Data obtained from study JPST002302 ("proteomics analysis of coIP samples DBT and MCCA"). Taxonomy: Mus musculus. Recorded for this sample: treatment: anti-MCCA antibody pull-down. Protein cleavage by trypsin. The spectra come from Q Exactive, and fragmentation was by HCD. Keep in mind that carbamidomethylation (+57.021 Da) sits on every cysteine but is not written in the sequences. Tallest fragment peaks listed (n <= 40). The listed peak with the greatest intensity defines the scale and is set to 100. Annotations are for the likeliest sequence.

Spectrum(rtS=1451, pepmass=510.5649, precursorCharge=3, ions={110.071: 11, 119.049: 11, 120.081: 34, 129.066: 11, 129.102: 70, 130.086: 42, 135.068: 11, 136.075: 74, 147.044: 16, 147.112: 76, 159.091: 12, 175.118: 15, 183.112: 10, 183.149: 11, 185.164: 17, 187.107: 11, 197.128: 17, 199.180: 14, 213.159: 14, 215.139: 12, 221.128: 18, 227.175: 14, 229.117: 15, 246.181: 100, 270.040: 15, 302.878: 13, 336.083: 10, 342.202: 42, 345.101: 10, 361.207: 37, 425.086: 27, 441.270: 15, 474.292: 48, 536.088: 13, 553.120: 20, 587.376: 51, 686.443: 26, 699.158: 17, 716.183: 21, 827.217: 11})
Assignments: 129.102 [y1-H2O+]; 130.086 [y1-NH3+]; 136.075 [Y immonium]; 147.112 [y1+]; 185.164 [VL-CO internal]; 199.180 [LL-CO internal]; 213.159 [VL internal]; 227.175 [LL internal]; 229.117 [LD internal]; 246.181 [y2+]; 342.202 [LLD internal]; 361.207 [y3+]; 441.270 [VLLD internal]; 474.292 [y4+]; 536.088 [b4-NH3+]; 553.120 [b4+]; 587.376 [y5+]; 686.443 [y6+]; 699.158 [b5-NH3+]; 716.183 [b5+]; 827.217 [b6-NH3+]
Suggested sequence: QNQEYQVLLDVK, carrying an iron(III) ion in place of three protons (+52.911 Da) at an undetermined site (prob. 0.90)